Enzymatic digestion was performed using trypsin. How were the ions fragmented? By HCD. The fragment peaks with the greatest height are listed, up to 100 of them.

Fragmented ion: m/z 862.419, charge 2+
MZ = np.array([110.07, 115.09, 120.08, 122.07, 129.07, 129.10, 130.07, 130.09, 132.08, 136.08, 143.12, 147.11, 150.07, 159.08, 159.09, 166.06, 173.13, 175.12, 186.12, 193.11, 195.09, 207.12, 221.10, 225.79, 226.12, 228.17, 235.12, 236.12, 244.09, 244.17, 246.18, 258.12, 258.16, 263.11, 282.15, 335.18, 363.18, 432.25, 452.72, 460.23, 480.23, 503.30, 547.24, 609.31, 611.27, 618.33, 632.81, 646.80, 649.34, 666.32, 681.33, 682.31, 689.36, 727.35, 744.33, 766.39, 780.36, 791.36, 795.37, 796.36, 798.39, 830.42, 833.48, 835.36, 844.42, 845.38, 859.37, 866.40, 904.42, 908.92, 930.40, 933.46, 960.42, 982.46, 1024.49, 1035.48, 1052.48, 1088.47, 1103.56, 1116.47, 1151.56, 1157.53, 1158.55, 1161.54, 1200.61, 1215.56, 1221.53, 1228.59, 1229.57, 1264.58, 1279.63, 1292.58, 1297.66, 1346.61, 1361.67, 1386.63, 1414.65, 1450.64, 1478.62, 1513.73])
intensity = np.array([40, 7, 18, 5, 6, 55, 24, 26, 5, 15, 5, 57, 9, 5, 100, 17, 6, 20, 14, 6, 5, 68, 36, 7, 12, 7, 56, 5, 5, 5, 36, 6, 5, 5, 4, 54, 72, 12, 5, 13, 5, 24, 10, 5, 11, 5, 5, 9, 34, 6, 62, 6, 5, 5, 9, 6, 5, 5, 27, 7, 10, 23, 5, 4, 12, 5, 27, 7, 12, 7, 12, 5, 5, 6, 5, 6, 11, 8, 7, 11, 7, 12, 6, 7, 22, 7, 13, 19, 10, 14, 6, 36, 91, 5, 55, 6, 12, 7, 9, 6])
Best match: GAPHPPSM[Oxidation]LMADAWVK (confidence 90%); GAPHPP[Oxidation]SMLMADAWVK (confidence 10%)
Matched intensity: 59%
Backbone bonds with an ion: 12 of 15
Precursor neutral mass: 1722.823 Da
Order not shown by the fragments: G1-A2, P6-M8
Peak identities, taking the likeliest candidate:
mz,ion
110.07,immonium H
129.07,b2
129.10,y1-H2O
130.09,y1-NH3
147.11,y1
159.09,immonium W
226.12,b3
228.17,y2-H2O
246.18,y2
335.18,a4
363.18,b4
432.25,y3
452.72,b9++
460.23,b5
503.30,y4
611.27,b12++
618.33,y5
632.81,y11++
646.80,b13++
649.34,y12-CH4SO++
681.33,y12++
689.36,y6
727.35,b8-CH4SO
780.36,b15-H2O++
791.36,b8
798.39,y14++
830.42,prec-CH4SO++
904.42,b9
1035.48,b10
1103.56,y10-CH4SO
1200.61,y11-CH4SO
1221.53,b12
1228.59,b13-CH4SO
1264.58,a13
1292.58,b13
1297.66,y12-CH4SO
1361.67,y12
1513.73,b15-CH4SO